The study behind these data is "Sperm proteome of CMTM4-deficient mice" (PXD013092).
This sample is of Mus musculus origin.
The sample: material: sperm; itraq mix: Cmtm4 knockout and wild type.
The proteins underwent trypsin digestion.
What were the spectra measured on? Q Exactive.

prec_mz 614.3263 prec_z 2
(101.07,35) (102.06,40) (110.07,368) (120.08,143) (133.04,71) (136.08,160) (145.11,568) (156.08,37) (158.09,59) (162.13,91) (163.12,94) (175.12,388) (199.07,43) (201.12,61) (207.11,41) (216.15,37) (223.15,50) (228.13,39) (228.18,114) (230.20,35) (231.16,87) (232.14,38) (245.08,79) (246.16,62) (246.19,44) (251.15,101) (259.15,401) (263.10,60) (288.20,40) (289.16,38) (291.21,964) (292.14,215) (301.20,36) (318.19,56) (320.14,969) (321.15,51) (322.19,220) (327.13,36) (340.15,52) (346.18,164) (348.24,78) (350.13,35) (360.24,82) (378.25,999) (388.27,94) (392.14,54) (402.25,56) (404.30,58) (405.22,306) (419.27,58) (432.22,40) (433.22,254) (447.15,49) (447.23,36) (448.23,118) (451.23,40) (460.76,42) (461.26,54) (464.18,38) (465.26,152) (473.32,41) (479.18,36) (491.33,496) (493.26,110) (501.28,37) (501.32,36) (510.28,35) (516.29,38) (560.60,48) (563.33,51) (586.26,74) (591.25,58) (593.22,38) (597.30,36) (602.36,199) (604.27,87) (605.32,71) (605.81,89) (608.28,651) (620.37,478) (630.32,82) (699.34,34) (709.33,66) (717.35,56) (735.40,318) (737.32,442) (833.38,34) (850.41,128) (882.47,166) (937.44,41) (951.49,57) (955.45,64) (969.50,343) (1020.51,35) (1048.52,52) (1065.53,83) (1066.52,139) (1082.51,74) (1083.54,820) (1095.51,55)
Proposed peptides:
1. (itraq4)-NSFDELSK(itraq4) (prob. 0.99)
Modifications: an iTRAQ 4-plex tag on the N-terminus and an iTRAQ 4-plex tag on K8
Molecular formula: C48[13C]6H86N12[15N]2O18
Calculated mass: 1226.6387 Da
Precursor mass error: -0.5 ppm
Protein: E3 ubiquitin-protein ligase UBR4 (Ubr4, A2AN08)
Residues: 3806-3813
Protein's organism: Mus musculus
Fragment ions: 291.21 is y1 +K(itraq4) | 378.25 is y2 +S | 491.33 is y3 +L | 620.37 is y4 +E | 735.40 is y5 +D | 882.47 is y6 +F | 969.50 is y7 +S | 259.15 is b1 +(itraq4)-N | 346.18 is b2 +S | 493.26 is b3 +F | 608.28 is b4 +D | 737.32 is b5 +E | 850.41 is b6 +L | 937.44 is b7 +S | 360.24 is y2-18 | 473.32 is y3-18 | 602.36 is y4-18 | 951.49 is y7-18 | 591.25 is b4-17 | 833.38 is b6-17 | 231.16 is a1 | 318.19 is a2 | 465.26 is a3 | 709.33 is a5 | 605.32 is prec-18(2+) | 605.81 is prec-17(2+) | 201.12 is internal LS | 245.08 is internal DE | 263.10 is internal FD | 350.13 is internal SFD | 392.14 is internal FDE | 479.18 is internal SFDE | 102.06 is immonium E | 120.08 is immonium F | 145.11 is intact tag